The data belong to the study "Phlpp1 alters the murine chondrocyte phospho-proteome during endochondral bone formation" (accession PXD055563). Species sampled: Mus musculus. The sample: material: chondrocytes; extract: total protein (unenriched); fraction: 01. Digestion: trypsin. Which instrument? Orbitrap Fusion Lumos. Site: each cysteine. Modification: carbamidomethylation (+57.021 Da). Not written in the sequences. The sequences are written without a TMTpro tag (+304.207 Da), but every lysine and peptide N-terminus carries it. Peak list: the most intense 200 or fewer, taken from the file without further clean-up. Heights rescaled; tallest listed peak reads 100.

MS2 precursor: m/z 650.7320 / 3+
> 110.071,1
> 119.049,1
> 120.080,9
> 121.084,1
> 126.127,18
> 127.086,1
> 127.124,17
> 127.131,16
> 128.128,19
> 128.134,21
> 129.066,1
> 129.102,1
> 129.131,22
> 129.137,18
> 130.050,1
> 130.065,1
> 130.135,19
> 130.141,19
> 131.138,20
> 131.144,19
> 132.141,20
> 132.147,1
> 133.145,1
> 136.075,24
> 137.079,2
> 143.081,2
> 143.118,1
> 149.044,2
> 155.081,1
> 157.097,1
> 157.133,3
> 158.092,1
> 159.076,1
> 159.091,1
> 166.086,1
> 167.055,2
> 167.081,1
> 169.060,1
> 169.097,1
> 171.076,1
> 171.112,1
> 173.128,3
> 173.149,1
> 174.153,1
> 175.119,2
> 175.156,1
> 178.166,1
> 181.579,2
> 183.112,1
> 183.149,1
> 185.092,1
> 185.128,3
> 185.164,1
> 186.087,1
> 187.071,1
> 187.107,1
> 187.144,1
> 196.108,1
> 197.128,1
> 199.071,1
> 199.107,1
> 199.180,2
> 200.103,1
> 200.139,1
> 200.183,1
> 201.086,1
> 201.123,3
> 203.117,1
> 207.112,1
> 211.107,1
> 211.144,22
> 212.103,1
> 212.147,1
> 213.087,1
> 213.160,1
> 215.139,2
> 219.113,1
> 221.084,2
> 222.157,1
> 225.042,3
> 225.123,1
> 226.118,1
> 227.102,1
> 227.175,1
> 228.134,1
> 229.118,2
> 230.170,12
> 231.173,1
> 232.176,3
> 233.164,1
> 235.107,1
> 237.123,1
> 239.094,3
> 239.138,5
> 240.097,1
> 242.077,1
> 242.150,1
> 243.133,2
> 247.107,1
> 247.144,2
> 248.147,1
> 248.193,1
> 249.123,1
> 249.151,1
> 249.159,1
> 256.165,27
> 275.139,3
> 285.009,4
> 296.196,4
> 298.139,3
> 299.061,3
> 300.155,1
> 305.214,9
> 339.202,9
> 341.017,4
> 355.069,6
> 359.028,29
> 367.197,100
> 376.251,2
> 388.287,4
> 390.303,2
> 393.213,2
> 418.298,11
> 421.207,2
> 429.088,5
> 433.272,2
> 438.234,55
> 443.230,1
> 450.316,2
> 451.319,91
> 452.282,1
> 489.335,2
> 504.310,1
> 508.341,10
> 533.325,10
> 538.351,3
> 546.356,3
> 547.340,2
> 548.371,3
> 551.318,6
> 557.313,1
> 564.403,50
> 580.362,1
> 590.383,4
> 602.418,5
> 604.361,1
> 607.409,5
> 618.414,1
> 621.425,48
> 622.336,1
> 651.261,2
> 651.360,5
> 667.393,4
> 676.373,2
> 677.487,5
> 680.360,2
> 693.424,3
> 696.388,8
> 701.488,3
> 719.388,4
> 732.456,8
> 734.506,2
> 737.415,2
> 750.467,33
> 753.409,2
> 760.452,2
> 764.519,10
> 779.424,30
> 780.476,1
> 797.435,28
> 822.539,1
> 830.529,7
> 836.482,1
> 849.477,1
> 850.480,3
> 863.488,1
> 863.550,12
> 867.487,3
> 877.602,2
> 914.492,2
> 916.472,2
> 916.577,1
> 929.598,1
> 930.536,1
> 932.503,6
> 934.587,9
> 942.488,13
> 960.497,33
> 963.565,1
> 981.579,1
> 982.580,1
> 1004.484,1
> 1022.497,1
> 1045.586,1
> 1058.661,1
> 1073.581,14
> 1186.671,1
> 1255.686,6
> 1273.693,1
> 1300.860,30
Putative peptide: LDYTYLISILK (almost certain)
Modifications: only the fixed ones
Chemical formula: C81[13C]14H154N14[15N]4O24
Monoisotopic mass: 1949.1734 Da
Matched intensity: 47%
Bond coverage: 10 of 10
Protein match: Pentatricopeptide repeat-containing protein 1, mitochondrial (Ptcd1, Q8C2E4)
Position in protein: 599-609
Protein's organism: Mus musculus
Measured neutral mass: 1949.174 Da
Order taken from the database: none
Assignments:
| m/z | ion |
|---|---|
| 126.127 | tag reporter |
| 127.124 | tag reporter |
| 127.131 | tag reporter |
| 128.128 | tag reporter |
| 128.134 | tag reporter |
| 129.131 | tag reporter |
| 129.137 | tag reporter |
| 130.135 | tag reporter |
| 130.141 | tag reporter |
| 131.138 | tag reporter |
| 131.144 | tag reporter |
| 132.141 | tag reporter |
| 132.147 | tag reporter |
| 133.145 | tag reporter |
| 136.075 | immonium Y |
| 137.079 | immonium Y M+1 |
| 305.214 | intact tag |
| 390.303 | a1 |
| 418.298 | b1 |
| 451.319 | y1 |
| 533.325 | b2 |
| 564.403 | y2 |
| 677.487 | y3 |
| 696.388 | b3 |
| 764.519 | y4 |
| 779.424 | b4-H2O |
| 797.435 | b4 |
| 877.602 | y5 |
| 932.503 | a5 |
| 942.488 | b5-H2O |
| 960.497 | b5 |
| 1045.586 | a6 |
| 1073.581 | b6 |
| 1186.671 | b7 |
| 1255.686 | b8-H2O |
| 1273.693 | b8 |